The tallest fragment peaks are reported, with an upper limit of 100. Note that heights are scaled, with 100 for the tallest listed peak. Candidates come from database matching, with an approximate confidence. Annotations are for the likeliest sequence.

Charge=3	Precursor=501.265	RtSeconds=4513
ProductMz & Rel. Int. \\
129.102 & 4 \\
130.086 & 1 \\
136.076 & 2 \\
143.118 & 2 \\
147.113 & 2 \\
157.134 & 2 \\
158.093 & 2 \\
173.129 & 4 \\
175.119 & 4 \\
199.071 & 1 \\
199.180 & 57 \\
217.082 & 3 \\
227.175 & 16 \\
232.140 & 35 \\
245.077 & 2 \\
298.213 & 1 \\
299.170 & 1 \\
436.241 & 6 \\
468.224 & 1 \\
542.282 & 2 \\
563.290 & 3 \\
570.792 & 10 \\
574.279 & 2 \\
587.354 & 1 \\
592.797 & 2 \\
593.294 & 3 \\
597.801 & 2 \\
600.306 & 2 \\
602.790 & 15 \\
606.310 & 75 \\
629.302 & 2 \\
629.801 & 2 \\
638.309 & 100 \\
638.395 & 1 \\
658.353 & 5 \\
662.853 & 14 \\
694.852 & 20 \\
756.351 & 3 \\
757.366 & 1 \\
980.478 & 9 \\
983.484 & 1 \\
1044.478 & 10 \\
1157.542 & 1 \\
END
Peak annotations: 175.119 (y1 +R) | 232.140 (y2 +G) | 658.353 (y6) | 436.241 (y8(2+) +GR) | 574.279 (y10(2+) +M[Oxidation]E) | 602.790 (y11(2+) +G) | 638.309 (y12(2+) +A) | 694.852 (y13(2+) +I) | 227.175 (b2 +II) | 298.213 (b3 +A) | 158.093 (y1-17) | 983.484 (y9-17) | 542.282 (y10-64(2+)) | 570.792 (y11-64(2+)) | 606.310 (y12-64(2+)) | 629.302 (y12-18(2+)) | 629.801 (y12-17(2+)) | 662.853 (y13-64(2+)) | 199.180 (a2) | 199.071 (internal TD-18) | 217.082 (internal TD)
Possible sequences:
* IIAGM[Oxidation]EGRPLTDGR (prob. 99%)
Mods: oxidation on M5
Calculated monoisotopic mass: 1500.7719 Da
Intensity explained: 86%
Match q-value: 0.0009
Stretches of unproven order: M5-E6, G7-R8, P9-D12

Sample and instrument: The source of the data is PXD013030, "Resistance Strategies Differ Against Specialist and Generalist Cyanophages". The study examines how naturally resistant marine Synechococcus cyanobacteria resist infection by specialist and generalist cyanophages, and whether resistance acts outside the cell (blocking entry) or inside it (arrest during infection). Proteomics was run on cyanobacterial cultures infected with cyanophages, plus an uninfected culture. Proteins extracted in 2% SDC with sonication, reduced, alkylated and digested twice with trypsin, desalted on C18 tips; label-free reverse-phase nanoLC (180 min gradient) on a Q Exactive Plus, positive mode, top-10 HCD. The sample: organism: Synechococcus; treatment: cyanophage infection. Protease used: trypsin. For these spectra the fragmentation method was HCD.